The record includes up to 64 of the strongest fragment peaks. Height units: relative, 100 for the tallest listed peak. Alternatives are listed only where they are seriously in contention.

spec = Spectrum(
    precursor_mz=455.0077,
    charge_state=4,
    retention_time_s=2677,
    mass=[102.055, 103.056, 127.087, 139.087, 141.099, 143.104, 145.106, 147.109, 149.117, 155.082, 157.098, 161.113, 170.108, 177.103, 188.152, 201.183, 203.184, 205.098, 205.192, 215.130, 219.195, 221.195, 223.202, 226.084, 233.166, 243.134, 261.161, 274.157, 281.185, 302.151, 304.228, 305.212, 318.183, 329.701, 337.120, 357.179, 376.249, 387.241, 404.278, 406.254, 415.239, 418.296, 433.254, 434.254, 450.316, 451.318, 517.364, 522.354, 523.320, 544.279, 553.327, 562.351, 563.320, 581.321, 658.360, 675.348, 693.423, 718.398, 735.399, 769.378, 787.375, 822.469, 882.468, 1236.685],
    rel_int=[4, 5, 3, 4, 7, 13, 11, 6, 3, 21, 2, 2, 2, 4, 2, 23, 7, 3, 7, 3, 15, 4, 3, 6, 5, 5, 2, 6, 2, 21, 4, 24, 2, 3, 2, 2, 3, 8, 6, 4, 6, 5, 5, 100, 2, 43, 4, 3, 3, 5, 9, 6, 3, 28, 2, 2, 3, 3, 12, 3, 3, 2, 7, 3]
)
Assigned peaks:
| m/z | ion |
|---|---|
| 451.32 | y1 +K[iTRAQ8plex] |
| 693.42 | y3 +NQ |
| 822.47 | y4 +E |
| 1236.69 | y8 |
| 434.25 | b1 +[iTRAQ8plex]-E |
| 581.32 | b2 +F |
| 735.40 | b4 +PG |
| 882.47 | b5 +F |
| 562.35 | y2-NH3 |
| 563.32 | b2-H2O |
| 406.25 | a1 |
| 553.33 | a2 |
| 127.09 | internal PG-CO |
| 155.08 | internal PG |
| 177.10 | internal GF-CO |
| 205.10 | internal GF |
| 233.17 | internal FL-CO |
| 243.13 | internal LE |
| 261.16 | internal FL |
| 302.15 | internal FPG |
| 318.18 | internal GFL |
| 357.18 | internal LEN |
| 544.28 | internal PGFLE |
| 102.06 | imm(E) |
| 305.21 | intact tag |
Likeliest peptide: [iTRAQ8plex]-EFPGFLENQK[iTRAQ8plex]
ID confidence: confident, 99%
Lower-ranked matches: none close
PTMs: an iTRAQ 8-plex tag on the N-terminus and an iTRAQ 8-plex tag on K10; Calculated monoisotopic mass: 1815.9981 Da; Matched intensity: 61%; Bonds covered: 7 of 9; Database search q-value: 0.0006; Source protein: Protein S100-A10 (S100A10, P60903); Observed mass: 1816.002 Da

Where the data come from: Origin (species): Homo sapiens. Sample details: strain: Calu-3; material: cells. Digested with trypsin. MS used: TripleTOF 5600.